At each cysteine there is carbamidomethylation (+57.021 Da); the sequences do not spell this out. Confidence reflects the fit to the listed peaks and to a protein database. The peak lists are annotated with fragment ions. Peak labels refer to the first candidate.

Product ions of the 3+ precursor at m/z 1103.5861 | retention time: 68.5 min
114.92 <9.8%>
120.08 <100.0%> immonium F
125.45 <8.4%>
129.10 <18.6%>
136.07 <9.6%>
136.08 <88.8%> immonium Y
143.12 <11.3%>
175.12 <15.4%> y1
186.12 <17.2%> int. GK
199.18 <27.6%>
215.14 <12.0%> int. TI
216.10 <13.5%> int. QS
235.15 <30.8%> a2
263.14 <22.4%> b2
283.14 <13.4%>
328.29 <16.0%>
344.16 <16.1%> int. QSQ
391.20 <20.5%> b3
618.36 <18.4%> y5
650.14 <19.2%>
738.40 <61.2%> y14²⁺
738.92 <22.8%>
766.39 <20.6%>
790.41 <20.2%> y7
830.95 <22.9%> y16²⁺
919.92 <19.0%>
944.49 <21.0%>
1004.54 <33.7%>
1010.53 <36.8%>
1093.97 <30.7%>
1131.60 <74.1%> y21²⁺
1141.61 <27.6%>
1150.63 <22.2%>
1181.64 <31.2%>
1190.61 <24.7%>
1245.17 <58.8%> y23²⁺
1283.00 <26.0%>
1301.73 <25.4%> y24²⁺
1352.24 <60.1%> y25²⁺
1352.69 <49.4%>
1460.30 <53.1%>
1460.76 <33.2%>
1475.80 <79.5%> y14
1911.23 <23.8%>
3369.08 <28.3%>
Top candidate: VYQSQTIQVNLM(ox)LNGKPVISAFAGDKDVTR (probable, 90%)
Modifications: oxidation on M12 | Formula: C145H238N40O46S | Precursor mass error: +3.9 ppm | Taxon: Homo sapiens | Observed mass: 3307.736 Da | Order not shown by the fragments: V1-Y2, S4-Q5, Q8-V9, N10-N14, G15-K16, P17-A23, G24-D25, K26-T29

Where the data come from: Material from Homo sapiens was analysed. Proteins were subjected to digestion with trypsin. Fragmentation = HCD.